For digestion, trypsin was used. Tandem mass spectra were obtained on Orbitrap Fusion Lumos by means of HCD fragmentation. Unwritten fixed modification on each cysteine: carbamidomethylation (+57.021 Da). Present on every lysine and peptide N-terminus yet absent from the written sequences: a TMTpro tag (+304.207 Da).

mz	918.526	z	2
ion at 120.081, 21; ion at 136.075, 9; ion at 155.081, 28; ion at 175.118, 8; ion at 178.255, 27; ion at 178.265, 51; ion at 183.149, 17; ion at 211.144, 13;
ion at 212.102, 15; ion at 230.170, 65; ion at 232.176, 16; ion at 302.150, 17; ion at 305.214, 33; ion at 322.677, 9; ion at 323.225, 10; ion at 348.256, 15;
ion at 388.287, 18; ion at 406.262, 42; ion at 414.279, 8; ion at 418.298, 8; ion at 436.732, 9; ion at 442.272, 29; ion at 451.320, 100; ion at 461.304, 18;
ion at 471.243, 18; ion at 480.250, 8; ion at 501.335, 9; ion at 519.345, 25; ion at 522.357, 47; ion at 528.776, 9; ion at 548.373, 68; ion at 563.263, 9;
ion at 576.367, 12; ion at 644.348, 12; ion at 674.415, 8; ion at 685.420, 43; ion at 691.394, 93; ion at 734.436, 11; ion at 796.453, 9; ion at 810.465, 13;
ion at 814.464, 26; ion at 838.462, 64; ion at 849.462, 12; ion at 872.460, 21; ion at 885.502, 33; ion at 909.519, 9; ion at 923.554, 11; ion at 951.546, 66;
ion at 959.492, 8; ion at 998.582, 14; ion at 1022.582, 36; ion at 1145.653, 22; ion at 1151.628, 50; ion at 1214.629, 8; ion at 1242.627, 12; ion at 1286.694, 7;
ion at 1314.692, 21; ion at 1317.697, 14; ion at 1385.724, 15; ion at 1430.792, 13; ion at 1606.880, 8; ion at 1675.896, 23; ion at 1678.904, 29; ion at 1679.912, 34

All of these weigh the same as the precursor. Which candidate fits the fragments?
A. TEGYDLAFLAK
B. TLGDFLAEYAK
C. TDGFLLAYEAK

Option B. The number of matched b and y ions is 6 for A, 19 for B and 12 for C.

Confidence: confident
Peaks accounted for: y1 = 451.320, y2 = 522.357, y3 = 685.420, y4 = 814.464, y5 = 885.502, y6 = 998.582, y7 = 1145.653, y9 = 1317.697, y10 = 1430.792, b1 = 406.262, b2 = 519.345, b3 = 576.367, b4 = 691.394, b5 = 838.462, b6 = 951.546, b7 = 1022.582, b8 = 1151.628, b9 = 1314.692, b10 = 1385.724, y4-18 = 796.453, b2-18 = 501.335, a3 = 548.373, a5 = 810.465, a6 = 923.554, a9 = 1286.694, p-18(2+) = 909.519, immonium F = 120.081, immonium Y = 136.075, intact tag = 305.214